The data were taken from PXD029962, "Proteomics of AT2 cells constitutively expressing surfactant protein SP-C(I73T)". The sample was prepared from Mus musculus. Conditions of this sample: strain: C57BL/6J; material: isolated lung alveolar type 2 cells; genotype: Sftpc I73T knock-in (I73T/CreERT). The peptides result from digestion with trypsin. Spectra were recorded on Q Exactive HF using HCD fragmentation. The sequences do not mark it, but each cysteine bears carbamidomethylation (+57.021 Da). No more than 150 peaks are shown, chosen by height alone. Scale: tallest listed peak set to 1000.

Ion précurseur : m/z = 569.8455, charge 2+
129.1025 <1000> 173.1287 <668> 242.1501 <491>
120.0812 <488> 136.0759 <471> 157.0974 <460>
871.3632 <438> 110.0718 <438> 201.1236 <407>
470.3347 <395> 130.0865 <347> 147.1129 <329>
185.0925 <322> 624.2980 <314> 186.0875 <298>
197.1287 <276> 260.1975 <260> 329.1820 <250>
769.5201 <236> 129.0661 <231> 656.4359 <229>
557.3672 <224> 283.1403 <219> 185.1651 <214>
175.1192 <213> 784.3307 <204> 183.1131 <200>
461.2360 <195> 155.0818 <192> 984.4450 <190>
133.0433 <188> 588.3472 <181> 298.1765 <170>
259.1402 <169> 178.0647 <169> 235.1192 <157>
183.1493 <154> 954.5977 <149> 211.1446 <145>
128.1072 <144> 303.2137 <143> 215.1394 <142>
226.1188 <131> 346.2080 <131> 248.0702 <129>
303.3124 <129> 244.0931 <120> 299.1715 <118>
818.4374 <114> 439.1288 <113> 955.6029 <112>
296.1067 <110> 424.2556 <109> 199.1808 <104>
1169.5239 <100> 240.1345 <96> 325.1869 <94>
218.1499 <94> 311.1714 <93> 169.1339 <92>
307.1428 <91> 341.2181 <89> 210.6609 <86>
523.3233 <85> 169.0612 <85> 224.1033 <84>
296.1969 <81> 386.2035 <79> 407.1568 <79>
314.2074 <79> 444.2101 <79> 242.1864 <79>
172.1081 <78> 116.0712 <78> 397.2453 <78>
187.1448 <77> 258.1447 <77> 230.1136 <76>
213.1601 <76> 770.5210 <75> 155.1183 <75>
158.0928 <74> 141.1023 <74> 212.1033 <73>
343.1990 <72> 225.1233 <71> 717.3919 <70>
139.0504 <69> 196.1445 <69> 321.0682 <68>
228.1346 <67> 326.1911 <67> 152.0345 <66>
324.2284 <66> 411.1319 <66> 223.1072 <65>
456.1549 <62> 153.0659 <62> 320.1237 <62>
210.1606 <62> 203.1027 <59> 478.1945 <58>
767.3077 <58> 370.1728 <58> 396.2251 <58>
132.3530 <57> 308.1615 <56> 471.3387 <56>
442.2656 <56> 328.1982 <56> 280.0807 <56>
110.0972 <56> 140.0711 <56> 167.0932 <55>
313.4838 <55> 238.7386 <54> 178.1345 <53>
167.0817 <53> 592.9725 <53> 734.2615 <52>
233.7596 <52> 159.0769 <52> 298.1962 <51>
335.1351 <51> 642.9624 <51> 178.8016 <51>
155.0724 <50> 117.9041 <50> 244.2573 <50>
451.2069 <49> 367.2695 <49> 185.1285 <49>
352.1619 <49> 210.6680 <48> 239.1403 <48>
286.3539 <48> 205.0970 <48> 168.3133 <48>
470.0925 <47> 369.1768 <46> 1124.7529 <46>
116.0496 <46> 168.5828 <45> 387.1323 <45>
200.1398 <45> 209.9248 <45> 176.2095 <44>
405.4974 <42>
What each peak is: y1 +K at 147.1129; y2 +L at 260.1975; y4 +PL at 470.3347; y5 +S at 557.3672; y6 +V at 656.4359; y7 +L at 769.5201; y9 +GQ at 954.5977; b2 +SP at 185.0925; b4 +GQ at 370.1728; y1-H2O at 129.1025; y1-NH3 at 130.0865; y2-H2O at 242.1864; b2-H2O at 167.0817; b3-H2O at 224.1033; b4-H2O at 352.1619; a2 at 157.0974; y4 isotope at 471.3387; y7 isotope at 770.5210; y9 isotope at 955.6029
Top hit: SPGQLVSPLLK
Match confidence: confident, 99%
Next best: none in contention
Molecular formula: C52H91N13O15
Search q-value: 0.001
Protein match: Tetratricopeptide repeat protein 21A (Ttc21a, Q8C0S4)
Residues: 467-477
Taxon: Mus musculus
Stretches of unproven order: S1-P2, G3-Q4, P8-L9
Likely also present: GALVTVGQLSCYDQAK [z=3] - b2 at 129.0661; y2 at 218.1499; b3 at 242.1501; b4 at 341.2181; y3 at 346.2080; b5 at 442.2656; y4 at 461.2360; y5 at 624.2980; y6 at 784.3307; y7 at 871.3632; y8 at 984.4450; y10 at 1169.5239